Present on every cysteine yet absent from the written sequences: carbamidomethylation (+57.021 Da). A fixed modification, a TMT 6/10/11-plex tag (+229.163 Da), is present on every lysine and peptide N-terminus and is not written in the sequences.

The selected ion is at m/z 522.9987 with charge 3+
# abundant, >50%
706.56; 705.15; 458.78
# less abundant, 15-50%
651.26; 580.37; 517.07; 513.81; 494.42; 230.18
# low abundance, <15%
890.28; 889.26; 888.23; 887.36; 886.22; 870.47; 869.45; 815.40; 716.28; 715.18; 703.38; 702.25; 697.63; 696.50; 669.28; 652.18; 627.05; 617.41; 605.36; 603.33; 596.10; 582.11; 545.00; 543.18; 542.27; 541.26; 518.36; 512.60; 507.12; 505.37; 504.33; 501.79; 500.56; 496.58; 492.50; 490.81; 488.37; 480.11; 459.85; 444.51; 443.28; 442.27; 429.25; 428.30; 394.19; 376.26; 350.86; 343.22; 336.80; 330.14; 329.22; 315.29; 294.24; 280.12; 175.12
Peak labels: 376.26 [y1+ +K], 580.37 [y3+ +GF], 651.26 [y4+ +A], 490.81 [y7++ +LSE], 294.24 [b1++ +K], 394.19 [b3++ +LS], 458.78 [b4++ +E], 494.42 [b5++ +A], 513.81 [b6-H2O++], 517.07 [p-H2O+++], 652.18 [y4+ isotope]
Candidate: KLSEAGFK [almost certain, 99%]
Modifications: only the fixed ones
Elemental formula: C64[13C]12H126N13[15N]3O18
Precursor error: -0.4 ppm
Share of listed intensity explained: 26%
Protein match: WD repeat-containing protein 47 (Wdr47, Q8CGF6)
Residues: 181-188
Measured neutral mass: 1565.974 Da

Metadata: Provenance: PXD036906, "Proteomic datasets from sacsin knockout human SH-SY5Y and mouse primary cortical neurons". The origin of the sample is Mus musculus. Protease used: trypsin. Method used for fragmentation: CID. Low-resolution MS/MS; allow 0.5 m/z on fragment masses.